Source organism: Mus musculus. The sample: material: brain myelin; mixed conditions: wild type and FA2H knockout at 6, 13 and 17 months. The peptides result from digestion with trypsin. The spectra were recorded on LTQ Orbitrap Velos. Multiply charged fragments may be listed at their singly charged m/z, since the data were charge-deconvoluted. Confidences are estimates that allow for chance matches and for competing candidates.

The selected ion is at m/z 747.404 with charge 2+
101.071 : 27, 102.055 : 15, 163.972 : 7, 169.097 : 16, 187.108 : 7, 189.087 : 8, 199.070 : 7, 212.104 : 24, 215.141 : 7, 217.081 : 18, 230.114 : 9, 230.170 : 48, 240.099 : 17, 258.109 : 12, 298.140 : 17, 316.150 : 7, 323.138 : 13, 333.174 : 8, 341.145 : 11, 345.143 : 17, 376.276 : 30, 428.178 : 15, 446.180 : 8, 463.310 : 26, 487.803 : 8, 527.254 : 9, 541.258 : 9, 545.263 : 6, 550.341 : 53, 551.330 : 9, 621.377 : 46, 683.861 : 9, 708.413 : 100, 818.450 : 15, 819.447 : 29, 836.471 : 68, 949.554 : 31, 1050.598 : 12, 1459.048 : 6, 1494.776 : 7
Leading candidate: VSEQTLQSASSK[TMT6plex]
Reliability: 99%
Monoisotopic mass: 1492.7936 Da
Intensity explained: 86%
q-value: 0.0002
Protein match: Synaptojanin-1 (Synj1, Q8CHC4)
Organism: Mus musculus
Measured neutral mass: 1492.793 Da
Residues whose order the peaks leave open: V1-S2
Fragment ions: 376.28 y1 | 463.31 y2 | 550.34 y3 | 621.38 y4 | 708.41 y5 | 836.47 y6 | 949.55 y7 | 1050.60 y8 | 187.11 b2 | 316.15 b3 | 545.26 b5 | 818.45 y6-H2O | 819.45 y6-NH3 | 169.10 b2-H2O | 298.14 b3-H2O | 527.25 b5-H2O | 189.09 int SE-CO | 199.07 int SE-H2O | 212.10 int QT-H2O | 215.14 int TL | 217.08 int SE | 230.11 int QT | 240.10 int EQ-H2O | 258.11 int EQ | 345.14 int SEQ | 101.07 imm. Q | 102.06 imm. E | 230.17 tag ion